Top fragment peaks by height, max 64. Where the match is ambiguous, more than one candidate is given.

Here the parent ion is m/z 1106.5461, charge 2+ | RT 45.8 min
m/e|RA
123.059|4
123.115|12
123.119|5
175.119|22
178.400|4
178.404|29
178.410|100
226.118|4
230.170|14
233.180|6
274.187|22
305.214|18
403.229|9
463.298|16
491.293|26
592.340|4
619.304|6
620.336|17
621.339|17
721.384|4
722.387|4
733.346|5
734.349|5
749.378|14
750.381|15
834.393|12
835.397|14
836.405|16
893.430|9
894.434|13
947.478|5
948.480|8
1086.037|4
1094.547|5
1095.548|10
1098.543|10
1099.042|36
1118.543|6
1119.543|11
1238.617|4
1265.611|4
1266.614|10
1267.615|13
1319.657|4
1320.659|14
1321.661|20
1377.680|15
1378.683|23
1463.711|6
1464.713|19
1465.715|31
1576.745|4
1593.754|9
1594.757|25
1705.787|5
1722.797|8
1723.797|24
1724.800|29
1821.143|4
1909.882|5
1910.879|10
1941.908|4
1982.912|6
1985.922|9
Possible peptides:
- (+304.21)-WEESGPQFITNSEEVR: high
Modifications: a TMTpro tag on the N-terminus | Elemental formula: C91[13C]7H147N23[15N]2O33 | Theoretical neutral mass: 2211.0769 Da | Intensity explained: 30% | Bond coverage: 13 of 15 | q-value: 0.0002 | Source protein: Mitotic spindle assembly checkpoint protein MAD2A (MAD2L1, Q13257) | Position in protein: 167-182 | Measured neutral mass: 2211.078 Da | Order not fixed by the main ion series: P6-Q7, S12-E13
Explained peaks: 175.119 y1, 274.187 y2, 305.214 cleaved tag, 403.229 y3, 463.298 a1, 491.293 b1, 592.340 a2, 619.304 y5, 620.336 b2, 721.384 a3, 733.346 y6, 749.378 b3, 834.393 y7, 836.405 b4, 893.430 b5, 947.478 y8, 1094.547 y9, 1118.543 b7, 1265.611 b8, 1319.657 y11, 1378.683 b9, 1463.711 y13, 1576.745 b11-NH3

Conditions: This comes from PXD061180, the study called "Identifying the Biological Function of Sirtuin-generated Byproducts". Species sampled: Homo sapiens. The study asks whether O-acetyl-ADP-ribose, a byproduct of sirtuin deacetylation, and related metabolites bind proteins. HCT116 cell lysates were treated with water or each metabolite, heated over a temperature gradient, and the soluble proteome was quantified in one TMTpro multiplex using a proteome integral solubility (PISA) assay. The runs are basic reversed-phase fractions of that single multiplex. Recorded for this sample: strain: HCT116; material: cell lysate; extract: soluble fraction after 48-58 °C heat gradient; multiplexed treatments: water control, O-acetyl-ADP-ribose, ADP-ribose, nicotinamide, NAD, AMP (1 mM each). Protein cleavage by trypsin. Which instrument and fragmentation? Orbitrap Fusion Lumos and HCD.